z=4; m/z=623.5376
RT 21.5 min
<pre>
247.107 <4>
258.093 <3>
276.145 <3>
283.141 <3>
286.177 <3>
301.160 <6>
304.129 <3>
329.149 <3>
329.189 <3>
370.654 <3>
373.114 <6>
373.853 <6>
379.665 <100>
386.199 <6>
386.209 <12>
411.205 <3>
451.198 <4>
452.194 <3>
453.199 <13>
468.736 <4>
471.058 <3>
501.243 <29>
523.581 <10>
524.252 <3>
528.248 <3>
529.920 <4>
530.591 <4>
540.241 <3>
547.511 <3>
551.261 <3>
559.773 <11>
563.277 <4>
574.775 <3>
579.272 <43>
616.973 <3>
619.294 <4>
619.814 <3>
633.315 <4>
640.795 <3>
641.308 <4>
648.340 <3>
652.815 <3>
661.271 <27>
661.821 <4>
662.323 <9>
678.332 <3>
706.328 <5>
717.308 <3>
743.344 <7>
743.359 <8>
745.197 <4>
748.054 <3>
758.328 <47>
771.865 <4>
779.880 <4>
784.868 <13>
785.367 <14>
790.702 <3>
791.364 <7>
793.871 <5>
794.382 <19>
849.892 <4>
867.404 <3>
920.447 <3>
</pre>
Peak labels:
m/z 379.665: y7^2+
m/z 758.328: y7
m/z 579.272: b5
m/z 501.243: y5
m/z 661.271: y6
m/z 785.367: b14-NH3^2+
m/z 784.868: b14-H2O^2+
m/z 453.199: y8^2+
m/z 386.209: y4
m/z 559.773: b10^2+
m/z 743.344: b13^2+
m/z 791.364: b7
m/z 301.160: b3
m/z 373.114: int(PC[+57.0215]D)
m/z 793.871: b14^2+
m/z 661.821: b12^2+
m/z 633.315: b11^2+
m/z 652.815: b12-H2O^2+
m/z 329.189: y3
m/z 524.252: b9^2+
m/z 370.654: y7-H2O^2+
m/z 867.404: b15^2+
m/z 551.261: b10-NH3^2+
Peptide candidates:
  GSRFMPDKQAFGYTFPC[+57.0215]DGPGR (near certain)
Molecular formula: C110H159N31O32S2 | Calculated mass: 2490.1209 Da | Precursor mass error: +0.2 ppm | Explained intensity: 68% | Bond coverage: 14 of 21 | Observed mass: 2490.121 Da | Order not shown by the fragments: G1-R3, F4-M5, P6-D7, K8-Q9, P20-R22

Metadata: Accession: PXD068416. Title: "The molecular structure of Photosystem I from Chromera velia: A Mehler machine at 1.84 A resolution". The biological source of the sample is Chromera velia. Conditions of this sample: extract: in-gel tryptic digest. The peptides result from digestion with trypsin. Spectrometer: timsTOF SCP.